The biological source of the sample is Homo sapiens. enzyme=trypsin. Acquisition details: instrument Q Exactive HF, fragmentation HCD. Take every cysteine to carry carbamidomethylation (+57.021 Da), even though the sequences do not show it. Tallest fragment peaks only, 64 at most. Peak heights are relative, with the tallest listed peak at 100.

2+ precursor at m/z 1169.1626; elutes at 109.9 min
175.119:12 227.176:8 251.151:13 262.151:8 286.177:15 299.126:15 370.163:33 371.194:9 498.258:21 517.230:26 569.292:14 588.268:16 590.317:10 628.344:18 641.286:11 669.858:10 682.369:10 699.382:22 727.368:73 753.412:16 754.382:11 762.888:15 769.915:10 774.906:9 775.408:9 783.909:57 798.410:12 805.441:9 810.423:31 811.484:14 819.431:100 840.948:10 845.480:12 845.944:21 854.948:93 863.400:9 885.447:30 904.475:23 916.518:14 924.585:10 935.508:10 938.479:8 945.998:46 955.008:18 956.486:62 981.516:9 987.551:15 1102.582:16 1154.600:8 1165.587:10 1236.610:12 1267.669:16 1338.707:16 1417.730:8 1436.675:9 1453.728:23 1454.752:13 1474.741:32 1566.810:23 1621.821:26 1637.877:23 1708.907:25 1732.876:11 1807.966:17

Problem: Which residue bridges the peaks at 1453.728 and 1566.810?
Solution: The separation is 113.082, consistent with leucine or isoleucine (L/I) at residue mass 113.084.

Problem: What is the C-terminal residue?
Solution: Leucine or isoleucine, i.e. L/I.

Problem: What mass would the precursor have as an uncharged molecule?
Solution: 2336.311 Da, i.e. (m/z − 1.00728) × 2.

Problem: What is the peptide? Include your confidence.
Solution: LHTYLAGEAPTLADLAAVTALLL
How sure: very high

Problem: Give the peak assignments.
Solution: b2 +LH (251.151), b5 +TYL (628.344), b6 +A (699.382), b8 +GE (885.447), b9 +A (956.486), b11 +PT (1154.600), b12 +L (1267.669), b13 +A (1338.707), b13(2+) (669.858), b14 +D (1453.728), b14(2+) (727.368), b15 +L (1566.810), b15(2+) (783.909), b16 +A (1637.877), b16(2+) (819.431), b17 +A (1708.907), b17(2+) (854.948), b18 +V (1807.966), b18(2+) (904.475), b19(2+) +T (955.008), y2-H2O (227.176), b9-H2O (938.479), b15-H2O(2+) (774.906), b16-H2O(2+) (810.423), b17-H2O(2+) (845.944), b19-H2O(2+) (945.998), b20-H2O(2+) (981.516), internal TLA (286.177), internal LAGE (371.194), internal PTLAD (498.258), b15-H2O(2+) isotope (775.408)

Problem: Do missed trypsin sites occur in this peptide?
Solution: No.

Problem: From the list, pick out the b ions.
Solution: b2, b5, b6, b8, b9, b11, b12, b13, b14, b15, b16, b17, b18 and b19.

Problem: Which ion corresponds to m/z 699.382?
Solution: That peak, m/z 699.382, is b6: the first 6 residues (LHTYLA), charge 1+.